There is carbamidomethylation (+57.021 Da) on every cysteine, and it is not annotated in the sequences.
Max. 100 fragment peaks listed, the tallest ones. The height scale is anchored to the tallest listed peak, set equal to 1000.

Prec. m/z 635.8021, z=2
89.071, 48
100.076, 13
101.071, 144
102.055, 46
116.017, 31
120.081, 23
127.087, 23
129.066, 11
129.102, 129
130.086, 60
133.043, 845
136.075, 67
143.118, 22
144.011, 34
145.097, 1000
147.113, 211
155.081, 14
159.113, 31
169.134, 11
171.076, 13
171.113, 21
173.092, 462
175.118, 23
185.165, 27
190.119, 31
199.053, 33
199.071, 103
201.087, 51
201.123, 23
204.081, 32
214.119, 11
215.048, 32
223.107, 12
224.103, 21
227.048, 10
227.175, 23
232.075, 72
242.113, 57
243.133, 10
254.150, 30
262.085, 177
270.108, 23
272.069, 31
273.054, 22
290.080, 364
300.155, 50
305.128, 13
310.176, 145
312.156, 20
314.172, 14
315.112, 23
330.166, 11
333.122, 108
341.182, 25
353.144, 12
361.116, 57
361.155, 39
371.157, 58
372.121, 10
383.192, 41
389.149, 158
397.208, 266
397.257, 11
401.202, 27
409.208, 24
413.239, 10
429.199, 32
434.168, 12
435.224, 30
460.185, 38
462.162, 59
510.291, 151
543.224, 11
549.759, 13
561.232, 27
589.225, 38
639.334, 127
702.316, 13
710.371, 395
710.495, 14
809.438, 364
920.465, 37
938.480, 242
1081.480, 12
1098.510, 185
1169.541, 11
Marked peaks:
  147.113 y1 +K
  310.176 y2 +Y
  397.208 y3 +S
  510.291 y4 +I
  639.334 y5 +E
  710.371 y6 +A
  809.438 y7 +V
  938.480 y8 +E
  1098.510 y9 +C
  549.759 y9^2
  1169.541 y10 +A
  173.092 b2 +TA
  333.122 b3 +C
  462.162 b4 +E
  561.232 b5 +V
  129.102 y1-H2O
  130.086 y1-NH3
  920.465 y8-H2O
  1081.480 y9-NH3
  155.081 b2-H2O
  315.112 b3-H2O
  543.224 b5-H2O
  145.097 a2
  305.128 a3
  434.168 a4
  143.118 internal VA-CO
  171.113 internal VA
  201.087 internal AE
  201.123 internal IS
  204.081 internal AC-CO
  232.075 internal AC
  243.133 internal EI
  262.085 internal CE-CO
  272.069 internal CE-H2O
  290.080 internal CE
  300.155 internal EVA
  312.156 internal EIS-H2O
  314.172 internal AEI
  330.166 internal EIS
  361.116 internal ACE
  389.149 internal CEV
  401.202 internal AEIS
  413.239 internal VAEI
  429.199 internal EVAE
  460.185 internal ACEV
  102.055 imm E
  133.043 imm C(cam)
  136.075 imm Y
First choice: TACEVAEISYK
P(correct): 99%
Close rivals: -
Theoretical neutral mass: 1269.5911 Da
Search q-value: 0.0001
Source protein: cAMP-activated global transcriptional regulator CRP (crp, P0ACK0)
Location: 91-101
Protein's organism: Escherichia coli
Order not fixed by the main ion series: none

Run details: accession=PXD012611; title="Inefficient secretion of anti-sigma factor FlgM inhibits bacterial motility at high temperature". Source species: Escherichia coli. Experimental condition: run type: fraction series; material: cells; pool: peptides of all growth temperatures (37°C and 42°C); extract: high pH reversed-phase peptide fraction. Digestion of the proteins employed trypsin. Tandem mass spectra were obtained on Q Exactive.